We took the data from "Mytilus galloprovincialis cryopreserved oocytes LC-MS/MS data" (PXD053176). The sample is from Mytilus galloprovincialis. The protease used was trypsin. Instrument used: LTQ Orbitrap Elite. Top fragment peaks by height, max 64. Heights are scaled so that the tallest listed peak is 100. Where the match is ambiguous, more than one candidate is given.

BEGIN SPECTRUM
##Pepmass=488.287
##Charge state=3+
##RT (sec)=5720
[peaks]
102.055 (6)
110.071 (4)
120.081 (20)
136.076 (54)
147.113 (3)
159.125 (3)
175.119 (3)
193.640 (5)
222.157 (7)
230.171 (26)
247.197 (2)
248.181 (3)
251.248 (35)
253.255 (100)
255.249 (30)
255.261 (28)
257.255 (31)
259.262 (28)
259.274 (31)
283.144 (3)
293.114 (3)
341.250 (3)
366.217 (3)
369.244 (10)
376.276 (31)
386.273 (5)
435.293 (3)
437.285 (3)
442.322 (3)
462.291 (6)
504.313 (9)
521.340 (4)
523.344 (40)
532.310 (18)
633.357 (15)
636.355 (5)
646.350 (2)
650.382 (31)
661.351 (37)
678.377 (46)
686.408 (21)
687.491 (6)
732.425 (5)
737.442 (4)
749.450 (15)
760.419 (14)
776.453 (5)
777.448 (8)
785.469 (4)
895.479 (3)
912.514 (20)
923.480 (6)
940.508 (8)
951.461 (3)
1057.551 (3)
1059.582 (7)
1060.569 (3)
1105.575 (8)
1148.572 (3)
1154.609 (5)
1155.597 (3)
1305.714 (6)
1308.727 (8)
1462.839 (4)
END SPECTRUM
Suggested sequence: (tmt)-RYEVYFK(tmt)
Chance of being right: 99%
Mods: a TMT 6/10/11-plex tag on the N-terminus and a TMT 6/10/11-plex tag on K7
Molecular formula: C65[13C]8H109N13[15N]2O16
Monoisotopic mass: 1461.8386 Da
Organism: Mytilus galloprovincialis
Residues whose order the peaks leave open: Y2-E3
Explained peaks: y1 (376.276), y2 (523.344), y3 (686.408), y4 (785.469), b1 (386.273), b1++ (193.640), b3 (678.377), b4 (777.448), b5 (940.508), b2-NH3 (532.310), b3-NH3 (661.351), b4-NH3 (760.419), b5-NH3 (923.480), a2 (521.340), a3 (650.382), a4 (749.450), a5 (912.514), parent (1462.839), int(YE) (293.114), E immonium (102.055), F immonium (120.081), Y immonium (136.076), intact tag (230.171)